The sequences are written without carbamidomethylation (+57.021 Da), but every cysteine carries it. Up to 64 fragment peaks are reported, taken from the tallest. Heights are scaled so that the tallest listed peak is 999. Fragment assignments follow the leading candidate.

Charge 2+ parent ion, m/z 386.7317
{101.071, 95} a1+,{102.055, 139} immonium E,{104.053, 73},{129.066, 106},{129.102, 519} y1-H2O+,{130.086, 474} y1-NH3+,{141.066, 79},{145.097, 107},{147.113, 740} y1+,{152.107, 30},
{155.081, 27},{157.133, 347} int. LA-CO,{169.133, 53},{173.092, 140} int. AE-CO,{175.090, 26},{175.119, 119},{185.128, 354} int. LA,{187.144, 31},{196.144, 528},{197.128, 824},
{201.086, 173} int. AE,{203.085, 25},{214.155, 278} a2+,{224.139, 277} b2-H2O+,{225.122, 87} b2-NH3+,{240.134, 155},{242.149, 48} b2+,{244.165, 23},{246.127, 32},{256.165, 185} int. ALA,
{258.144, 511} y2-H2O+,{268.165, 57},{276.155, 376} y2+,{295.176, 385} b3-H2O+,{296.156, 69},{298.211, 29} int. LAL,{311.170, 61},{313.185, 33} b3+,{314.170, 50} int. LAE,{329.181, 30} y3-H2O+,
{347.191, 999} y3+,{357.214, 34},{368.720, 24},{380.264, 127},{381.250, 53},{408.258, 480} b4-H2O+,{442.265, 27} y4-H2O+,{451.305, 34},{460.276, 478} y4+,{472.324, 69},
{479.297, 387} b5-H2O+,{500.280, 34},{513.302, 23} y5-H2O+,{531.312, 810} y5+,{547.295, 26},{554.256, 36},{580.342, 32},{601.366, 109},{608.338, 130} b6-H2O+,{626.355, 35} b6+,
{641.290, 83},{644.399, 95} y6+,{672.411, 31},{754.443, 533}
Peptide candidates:
1. QLALAEK	0.99
PTMs: none | Error: -0.3 ppm | Explained intensity: 71% | Cleavages seen: 6 of 6 | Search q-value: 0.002 | Residues the ladder does not order: none

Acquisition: The data also served to build spectral libraries for DIA and PRM assays of SARS-CoV-2 proteins. Proteins were proteolysed with trypsin. For these measurements the instrument was Orbitrap Fusion Lumos.